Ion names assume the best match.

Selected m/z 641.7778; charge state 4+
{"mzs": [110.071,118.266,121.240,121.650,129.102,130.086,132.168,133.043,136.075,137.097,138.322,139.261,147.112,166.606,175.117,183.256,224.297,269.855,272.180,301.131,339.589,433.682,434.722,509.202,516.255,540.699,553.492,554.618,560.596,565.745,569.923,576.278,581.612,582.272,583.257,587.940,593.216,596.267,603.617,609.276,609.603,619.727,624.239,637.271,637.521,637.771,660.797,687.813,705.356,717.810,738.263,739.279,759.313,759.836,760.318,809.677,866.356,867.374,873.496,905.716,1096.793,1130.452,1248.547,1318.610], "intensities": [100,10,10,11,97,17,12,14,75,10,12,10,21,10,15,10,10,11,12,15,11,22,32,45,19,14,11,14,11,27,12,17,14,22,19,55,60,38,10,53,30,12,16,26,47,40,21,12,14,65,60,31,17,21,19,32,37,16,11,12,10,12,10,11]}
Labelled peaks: [(147.11, "y1 +K"), (509.20, "y4 +SC[Carbamidomethyl]D"), (624.24, "y5 +D"), (738.26, "y6 +N"), (866.36, "y7 +K"), (433.68, "y7++"), (1130.45, "y9 +TY"), (565.75, "y9++"), (637.27, "y15+++"), (809.68, "y19+++"), (301.13, "b2 +HY"), (434.72, "b7++"), (516.26, "b8++ +Y"), (596.27, "b9++ +C[Carbamidomethyl]"), (717.81, "b11++ +QD"), (609.60, "b14+++ +TYK"), (129.10, "y1-H2O"), (130.09, "y1-NH3"), (759.84, "b12-NH3++"), (637.52, "parent-NH3++++"), (110.07, "imm H"), (133.04, "imm C(cam)"), (136.08, "imm Y"), (637.77, "parent-NH3++++ 13C")]
Best match: HYRPTVNYC[Carbamidomethyl]QDTYKNDSC[Carbamidomethyl]DK (confident)
Mods: carbamidomethylation on C9 and carbamidomethylation on C18 | Theoretical neutral mass: 2563.0856 Da | Order not fixed by the main ion series: R3-T5, V6-N7, Q10-D11, T12-Y13, S17-D19

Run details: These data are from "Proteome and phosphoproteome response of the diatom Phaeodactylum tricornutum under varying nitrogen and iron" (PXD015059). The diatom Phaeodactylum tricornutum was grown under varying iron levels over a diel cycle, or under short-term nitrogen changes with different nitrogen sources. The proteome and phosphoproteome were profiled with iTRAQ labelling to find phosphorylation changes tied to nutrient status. Sample conditions: organism: Phaeodactylum tricornutum; material: cells. Proteolytic enzyme: trypsin. The experiment used LTQ Orbitrap Velos as its mass spectrometer.